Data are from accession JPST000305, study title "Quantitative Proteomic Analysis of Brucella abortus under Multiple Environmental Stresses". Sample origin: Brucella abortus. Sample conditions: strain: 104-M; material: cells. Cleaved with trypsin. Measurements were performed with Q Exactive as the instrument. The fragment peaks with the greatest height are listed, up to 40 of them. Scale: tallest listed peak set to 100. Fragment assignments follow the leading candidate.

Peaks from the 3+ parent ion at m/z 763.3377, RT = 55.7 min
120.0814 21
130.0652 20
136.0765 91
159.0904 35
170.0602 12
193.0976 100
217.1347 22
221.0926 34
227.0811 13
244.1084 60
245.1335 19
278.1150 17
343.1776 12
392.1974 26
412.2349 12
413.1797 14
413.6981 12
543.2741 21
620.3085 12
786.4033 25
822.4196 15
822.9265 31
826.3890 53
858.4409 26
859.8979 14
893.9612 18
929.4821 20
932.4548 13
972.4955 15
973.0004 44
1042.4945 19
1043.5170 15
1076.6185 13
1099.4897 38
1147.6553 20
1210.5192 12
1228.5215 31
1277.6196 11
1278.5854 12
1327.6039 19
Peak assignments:
  120.0814 F immonium
  136.0765 Y immonium
  193.0976 a2
  221.0926 b2
  278.1150 b3
  392.1974 int. PFF
  412.2349 y3
  413.6981 y7 2+
  543.2741 y4
  620.3085 int. PFFVE
  826.3890 y7
  859.8979 y15 2+
  1099.4897 y10
  1210.5192 y11-H2O
  1228.5215 y11
  1327.6039 y12
Best hit: GYGYEPFFVEGSEPADMHQK (prob. 0.90)
Modified residues: none
Elemental formula: C104H142N24O33S
Calculated mass: 2286.9892 Da
Share of listed intensity explained: 50%
Backbone bonds with an ion: 9 of 19
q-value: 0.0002
Source protein: Probable phosphoketolase (BAB2_0836, Q2YK44)
Location: 229-248
Organism: Brucella abortus
Observed mass: 2286.991 Da